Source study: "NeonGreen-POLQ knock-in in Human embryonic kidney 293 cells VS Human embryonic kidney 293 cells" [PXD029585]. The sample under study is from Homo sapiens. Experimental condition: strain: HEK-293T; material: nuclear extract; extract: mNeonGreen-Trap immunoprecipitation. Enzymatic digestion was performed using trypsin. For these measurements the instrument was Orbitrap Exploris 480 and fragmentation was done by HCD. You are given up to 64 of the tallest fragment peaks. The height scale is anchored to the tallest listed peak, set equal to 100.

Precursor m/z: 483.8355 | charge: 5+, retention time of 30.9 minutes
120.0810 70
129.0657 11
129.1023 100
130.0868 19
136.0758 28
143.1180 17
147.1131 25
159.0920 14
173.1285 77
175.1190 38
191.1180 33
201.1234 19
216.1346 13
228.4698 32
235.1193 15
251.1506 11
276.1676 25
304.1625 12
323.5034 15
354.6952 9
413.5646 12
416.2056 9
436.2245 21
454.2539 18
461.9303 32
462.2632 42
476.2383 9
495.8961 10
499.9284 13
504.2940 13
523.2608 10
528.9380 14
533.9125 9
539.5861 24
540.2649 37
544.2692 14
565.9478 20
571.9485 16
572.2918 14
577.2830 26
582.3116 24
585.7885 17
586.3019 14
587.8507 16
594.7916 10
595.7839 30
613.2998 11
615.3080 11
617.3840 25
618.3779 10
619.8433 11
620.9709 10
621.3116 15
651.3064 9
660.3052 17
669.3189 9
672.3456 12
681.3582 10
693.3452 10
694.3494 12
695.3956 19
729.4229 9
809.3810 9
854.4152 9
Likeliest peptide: MSKPHLHETEEQPYFRETR, 90%
PTMs: none; Molecular formula: C105H159N31O33S; Calculated mass: 2414.1437 Da; Protein: Zinc finger protein 652 (ZNF652, Q9Y2D9); Protein positions: 67-85; Observed mass: 2414.141 Da
Ion assignments: imm. F 120.08, imm. Y 136.08, y1 175.12, y2 276.17, y7^3+ 323.50, y5^2+ 354.70, y6^2+ 436.22, y7-NH3^2+ 476.24, y8-NH3^2+ 540.26, b10^2+ 595.78, y9^2+ 613.30, b11-H2O^2+ 651.31, b11^2+ 660.31, y6-NH3 854.42